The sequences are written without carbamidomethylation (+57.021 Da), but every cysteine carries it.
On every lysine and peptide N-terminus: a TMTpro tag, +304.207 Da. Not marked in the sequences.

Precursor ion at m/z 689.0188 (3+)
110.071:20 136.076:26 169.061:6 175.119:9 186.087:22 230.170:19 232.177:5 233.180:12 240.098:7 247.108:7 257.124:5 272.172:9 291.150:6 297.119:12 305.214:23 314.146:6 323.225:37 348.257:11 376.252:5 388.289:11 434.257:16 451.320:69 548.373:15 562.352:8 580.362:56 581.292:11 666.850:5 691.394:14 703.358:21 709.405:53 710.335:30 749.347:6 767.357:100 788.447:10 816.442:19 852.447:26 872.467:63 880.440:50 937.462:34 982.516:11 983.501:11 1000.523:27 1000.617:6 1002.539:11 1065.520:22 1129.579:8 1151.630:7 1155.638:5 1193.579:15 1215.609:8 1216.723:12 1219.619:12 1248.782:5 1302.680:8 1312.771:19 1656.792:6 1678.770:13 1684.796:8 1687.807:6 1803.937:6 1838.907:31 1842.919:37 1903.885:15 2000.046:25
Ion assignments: y1 +K = 451.32, y2 +E = 580.36, y3 +E = 709.41, y4 +Y = 872.47, y5 +Q = 1000.52, b1 +E = 434.26, b2 +M(ox) = 581.29, b3 +E = 710.34, b4 +G = 767.36, b5 +L = 880.44, b6 +G = 937.46, b7 +Q = 1065.52, b8 +Q = 1193.58, y2-H2O = 562.35, y3-H2O = 691.39, y5-H2O = 982.52, y5-NH3 = 983.50, b4-CH4SO = 703.36, b4-H2O = 749.35, b5-CH4SO = 816.44, b8-CH4SO = 1129.58, a5 = 852.45, internal GQ = 186.09, internal QQ = 257.12, internal GQQ = 314.15, Imm-Y = 136.08, tag ion = 305.21
Putative peptide: EM(ox)EGLGQQYEEK, firm
Mods: oxidation on M2 | Chemical formula: C76[13C]14H143N17[15N]4O31S | Theoretical neutral mass: 2064.0331 Da | Mass error: +0.7 ppm | Intensity explained: 63% | Bond coverage: 11 of 11 | Protein's organism: Rattus norvegicus

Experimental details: Species of origin: Rattus norvegicus. Conditions of this sample: material: hippocampus; time: aged (70 weeks old at start); tmt mix: ethanol gavage and water gavage rats; fraction: 10. Peptides were generated by digestion with trypsin. Instrument used: Q Exactive HF.